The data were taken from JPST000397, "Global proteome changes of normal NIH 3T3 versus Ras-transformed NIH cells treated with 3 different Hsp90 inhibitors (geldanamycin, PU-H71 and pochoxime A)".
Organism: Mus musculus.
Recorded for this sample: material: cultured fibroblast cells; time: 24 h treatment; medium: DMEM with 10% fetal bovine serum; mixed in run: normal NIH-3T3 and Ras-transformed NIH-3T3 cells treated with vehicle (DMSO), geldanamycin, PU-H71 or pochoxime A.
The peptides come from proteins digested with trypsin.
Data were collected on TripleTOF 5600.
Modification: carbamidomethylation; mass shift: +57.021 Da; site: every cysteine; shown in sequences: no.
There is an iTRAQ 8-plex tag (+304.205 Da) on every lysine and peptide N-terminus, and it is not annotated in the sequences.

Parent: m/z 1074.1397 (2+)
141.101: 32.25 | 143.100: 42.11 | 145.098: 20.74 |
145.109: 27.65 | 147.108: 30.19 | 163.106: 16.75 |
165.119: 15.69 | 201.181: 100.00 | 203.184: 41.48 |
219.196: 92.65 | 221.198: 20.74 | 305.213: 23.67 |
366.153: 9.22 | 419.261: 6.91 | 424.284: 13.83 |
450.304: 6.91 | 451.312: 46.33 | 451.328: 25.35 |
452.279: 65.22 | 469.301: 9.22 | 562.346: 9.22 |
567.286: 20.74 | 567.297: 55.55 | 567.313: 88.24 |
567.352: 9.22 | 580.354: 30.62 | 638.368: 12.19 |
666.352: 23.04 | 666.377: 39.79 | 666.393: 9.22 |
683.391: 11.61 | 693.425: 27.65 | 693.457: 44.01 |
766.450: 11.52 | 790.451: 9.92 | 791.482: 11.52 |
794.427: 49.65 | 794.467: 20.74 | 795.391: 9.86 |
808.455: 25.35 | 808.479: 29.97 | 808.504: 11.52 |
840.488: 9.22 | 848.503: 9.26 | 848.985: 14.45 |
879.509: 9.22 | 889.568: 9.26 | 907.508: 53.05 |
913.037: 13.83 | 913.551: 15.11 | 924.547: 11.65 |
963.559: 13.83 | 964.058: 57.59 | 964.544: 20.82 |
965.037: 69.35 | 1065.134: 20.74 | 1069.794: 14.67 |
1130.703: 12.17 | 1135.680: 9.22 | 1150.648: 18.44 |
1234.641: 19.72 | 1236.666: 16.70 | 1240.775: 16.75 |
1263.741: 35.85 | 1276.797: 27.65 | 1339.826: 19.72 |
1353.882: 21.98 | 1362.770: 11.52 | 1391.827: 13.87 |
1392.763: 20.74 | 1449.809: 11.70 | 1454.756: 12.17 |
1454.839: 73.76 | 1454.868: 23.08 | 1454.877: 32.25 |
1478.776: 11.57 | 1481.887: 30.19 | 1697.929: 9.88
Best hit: FDVQLKDLEK, secure
Precursor error: -5.5 ppm
Matched intensity: 36%
Backbone bonds with an ion: 9 of 9
Stretches of unproven order: none
Peak annotations: 451.312 -> y1 | 580.354 -> y2 | 693.457 -> y3 | 808.479 -> y4 | 1240.775 -> y5 | 1353.882 -> y6 | 1481.887 -> y7 | 848.503 -> y9++ | 452.279 -> b1 | 567.313 -> b2 | 666.377 -> b3 | 794.427 -> b4 | 907.508 -> b5 | 1339.826 -> b6 | 1454.839 -> b7 | 848.985 -> b9++ | 562.346 -> y2-H2O | 790.451 -> y4-H2O | 840.488 -> b9-NH3++ | 424.284 -> a1 | 1065.134 -> prec-H2O++ | 305.213 -> whole tag